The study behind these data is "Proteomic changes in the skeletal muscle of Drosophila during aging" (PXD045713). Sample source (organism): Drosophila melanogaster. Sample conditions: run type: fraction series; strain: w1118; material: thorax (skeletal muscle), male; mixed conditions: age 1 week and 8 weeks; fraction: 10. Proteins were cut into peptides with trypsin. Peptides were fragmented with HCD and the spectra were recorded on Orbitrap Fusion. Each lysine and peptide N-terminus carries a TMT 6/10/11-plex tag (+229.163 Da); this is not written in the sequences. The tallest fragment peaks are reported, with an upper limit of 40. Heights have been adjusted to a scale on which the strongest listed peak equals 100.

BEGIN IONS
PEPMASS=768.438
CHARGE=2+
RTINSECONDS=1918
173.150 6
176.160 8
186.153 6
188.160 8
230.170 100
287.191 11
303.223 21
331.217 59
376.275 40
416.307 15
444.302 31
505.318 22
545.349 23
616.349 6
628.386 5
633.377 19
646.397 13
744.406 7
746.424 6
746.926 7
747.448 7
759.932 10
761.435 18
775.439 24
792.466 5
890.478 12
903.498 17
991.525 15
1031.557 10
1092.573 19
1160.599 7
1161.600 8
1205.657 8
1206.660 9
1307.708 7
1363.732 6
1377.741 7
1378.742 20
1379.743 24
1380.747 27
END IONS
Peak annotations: 230.17 is whole tag, 303.22 is a1+, 331.22 is b1+, 376.28 is y1+, 416.31 is a2+, 444.30 is b2+, 505.32 is y2+, 545.35 is b3+, 616.35 is y3-NH3+, 628.39 is b4-H2O+, 633.38 is y3+, 646.40 is b4+, 744.41 is y4-NH3+, 747.45 is a5+, 761.44 is y4+, 775.44 is b5+, 890.48 is y5+, 903.50 is b6+, 991.53 is y6+, 1031.56 is b7+, 1092.57 is y7+, 1160.60 is b8+, 1161.60 is b8+ M+1, 1205.66 is y8+, 1206.66 is y8+ M+1
Best hit: TITTEQQEK
Conf.: firm, 99%
Not ruled out: none close
Monoisotopic mass: 1534.8608 Da; Intensity explained: 77%; Backbone bonds with an ion: 8 of 8